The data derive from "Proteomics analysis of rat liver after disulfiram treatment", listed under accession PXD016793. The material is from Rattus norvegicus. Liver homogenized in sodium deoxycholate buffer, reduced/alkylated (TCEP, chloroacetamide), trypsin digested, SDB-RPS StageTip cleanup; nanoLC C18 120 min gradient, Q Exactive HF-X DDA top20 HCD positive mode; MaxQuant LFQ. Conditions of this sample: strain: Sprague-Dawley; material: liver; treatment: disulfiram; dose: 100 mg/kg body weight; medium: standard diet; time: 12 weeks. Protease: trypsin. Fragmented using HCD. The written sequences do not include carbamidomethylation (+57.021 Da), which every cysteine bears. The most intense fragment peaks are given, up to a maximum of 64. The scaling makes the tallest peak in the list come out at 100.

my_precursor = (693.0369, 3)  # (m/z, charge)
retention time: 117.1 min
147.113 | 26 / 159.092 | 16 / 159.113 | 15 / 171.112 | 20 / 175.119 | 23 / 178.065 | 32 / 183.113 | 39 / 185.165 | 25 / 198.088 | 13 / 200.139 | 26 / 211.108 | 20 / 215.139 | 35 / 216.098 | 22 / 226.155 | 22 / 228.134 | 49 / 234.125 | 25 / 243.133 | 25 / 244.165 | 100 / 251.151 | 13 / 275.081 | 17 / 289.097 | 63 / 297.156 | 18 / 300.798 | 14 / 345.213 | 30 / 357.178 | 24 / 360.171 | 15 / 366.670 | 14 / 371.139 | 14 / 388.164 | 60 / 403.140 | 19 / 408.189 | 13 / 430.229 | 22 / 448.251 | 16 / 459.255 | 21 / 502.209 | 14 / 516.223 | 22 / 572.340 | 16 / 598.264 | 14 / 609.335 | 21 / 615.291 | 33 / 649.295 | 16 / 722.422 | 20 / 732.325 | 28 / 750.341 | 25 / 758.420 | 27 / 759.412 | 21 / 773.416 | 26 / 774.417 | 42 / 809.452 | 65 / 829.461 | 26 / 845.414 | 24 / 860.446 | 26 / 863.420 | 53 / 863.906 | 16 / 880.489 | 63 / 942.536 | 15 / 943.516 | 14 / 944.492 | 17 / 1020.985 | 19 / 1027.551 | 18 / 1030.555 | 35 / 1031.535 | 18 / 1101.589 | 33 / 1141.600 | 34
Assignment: HDDPALTLIAGLTSNKPADK (prob. 0.90)
Theoretical neutral mass: 2076.0851 Da
Precursor error: +1.8 ppm
Matched intensity: 19%
Backbone bonds with an ion: 8 of 19
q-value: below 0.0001
Species: Rattus norvegicus
Observed mass: 2076.089 Da
Ion assignments: 147.113 [y1+]; 430.229 [y4+]; 860.446 [y8+]; 1030.555 [y10+]; 1101.589 [y11+]; 649.295 [b6+]; 750.341 [b7+]; 863.420 [b8+]; 609.335 [b12++]; 732.325 [b7-H2O+]; 366.670 [b7-H2O++]; 845.414 [b8-H2O+]